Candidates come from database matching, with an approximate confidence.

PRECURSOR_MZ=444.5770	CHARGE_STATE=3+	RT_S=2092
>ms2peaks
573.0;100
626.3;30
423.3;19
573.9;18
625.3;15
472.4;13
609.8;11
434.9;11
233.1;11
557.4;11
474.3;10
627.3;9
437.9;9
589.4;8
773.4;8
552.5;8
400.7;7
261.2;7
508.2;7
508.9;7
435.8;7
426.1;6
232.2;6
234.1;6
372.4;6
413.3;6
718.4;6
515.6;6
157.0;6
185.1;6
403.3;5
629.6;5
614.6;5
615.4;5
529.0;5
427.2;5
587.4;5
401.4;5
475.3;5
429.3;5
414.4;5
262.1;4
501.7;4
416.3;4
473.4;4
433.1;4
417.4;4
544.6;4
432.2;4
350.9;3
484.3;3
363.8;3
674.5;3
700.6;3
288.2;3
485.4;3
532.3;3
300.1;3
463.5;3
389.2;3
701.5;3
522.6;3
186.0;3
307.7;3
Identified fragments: 288.2 (y2); 389.2 (b3); 472.4 (y8^2); 532.3 (y4); 589.4 (y5); 718.4 (y6)
Candidate sequences:
1) M(ox)KLPQEGMLLR (99%)
PTMs: oxidation on M1
Formula: C57H102N16O16S2
Bond coverage: 5 of 10
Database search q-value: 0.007
Neutral mass: 1330.709 Da
Residues whose order the peaks leave open: M1-L3, P4-Q5, M8-L9, L10-R11

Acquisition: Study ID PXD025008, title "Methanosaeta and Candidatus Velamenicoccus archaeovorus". Conditions of this sample: run type: fraction series; organism: Methanosaeta and Candidatus Velamenicoccus archaeovorus (enrichment culture); material: cells; medium: methanogenic medium with limonene as carbon source; fraction: gel slice 10. Proteins were cut into peptides with trypsin. The mass spectrometer used was LTQ Orbitrap Velos, with CID as the fragmentation method. The fragment scans are low resolution (about ±0.5 m/z).